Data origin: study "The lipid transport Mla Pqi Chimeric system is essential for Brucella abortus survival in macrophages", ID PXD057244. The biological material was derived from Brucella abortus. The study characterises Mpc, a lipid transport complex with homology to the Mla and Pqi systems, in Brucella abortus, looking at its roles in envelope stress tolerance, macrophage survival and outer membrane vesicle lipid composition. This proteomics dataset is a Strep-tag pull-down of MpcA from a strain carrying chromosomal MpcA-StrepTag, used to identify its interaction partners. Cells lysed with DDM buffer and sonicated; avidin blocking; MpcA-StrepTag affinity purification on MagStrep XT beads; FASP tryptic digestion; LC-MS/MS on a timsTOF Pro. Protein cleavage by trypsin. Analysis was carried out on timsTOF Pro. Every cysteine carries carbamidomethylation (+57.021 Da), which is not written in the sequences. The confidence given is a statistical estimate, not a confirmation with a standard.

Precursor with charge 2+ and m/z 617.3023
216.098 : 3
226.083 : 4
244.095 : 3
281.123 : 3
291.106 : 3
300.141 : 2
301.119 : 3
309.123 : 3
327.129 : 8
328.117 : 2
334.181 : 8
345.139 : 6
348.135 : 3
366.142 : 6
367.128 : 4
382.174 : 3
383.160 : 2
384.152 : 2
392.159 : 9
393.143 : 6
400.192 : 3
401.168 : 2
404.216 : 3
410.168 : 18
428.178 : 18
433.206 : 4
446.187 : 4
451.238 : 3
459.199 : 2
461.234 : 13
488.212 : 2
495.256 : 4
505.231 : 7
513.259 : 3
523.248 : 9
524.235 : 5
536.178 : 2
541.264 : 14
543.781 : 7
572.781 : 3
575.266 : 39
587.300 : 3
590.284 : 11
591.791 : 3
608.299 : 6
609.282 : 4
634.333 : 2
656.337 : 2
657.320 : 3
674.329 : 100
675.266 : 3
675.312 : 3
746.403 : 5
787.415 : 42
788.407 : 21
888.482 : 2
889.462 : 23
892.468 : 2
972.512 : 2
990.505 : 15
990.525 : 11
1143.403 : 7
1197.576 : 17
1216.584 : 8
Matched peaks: {"a2": 216.098, "b2-H2O": 226.083, "b2": 244.095, "b3-H2O": 327.129, "b3-NH3": 328.117, "b3": 345.139, "y4": 404.216, "b4-H2O": 428.178, "b4": 446.187, "y5": 461.234, "b5-H2O": 541.264, "y11-H2O++": 543.781, "parent-H2O++": 608.299, "y7-H2O": 657.320, "y8": 788.407, "y9": 889.462, "y10-H2O": 972.512, "y10": 990.505}
Proposed peptide: ENTTIVDGAGQ[+0.9840]K
Confidence: high, 85%
Runners-up: none
Elemental formula: C50H84N14O22
Calculated mass: 1232.5885 Da
Mass error: +1.3 ppm
Backbone bonds with an ion: 5 of 11
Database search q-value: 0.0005
Taxon: Brucella abortus
Precursor neutral mass: 1232.590 Da
Order taken from the database: E1-N2, I5-D7, A9-K12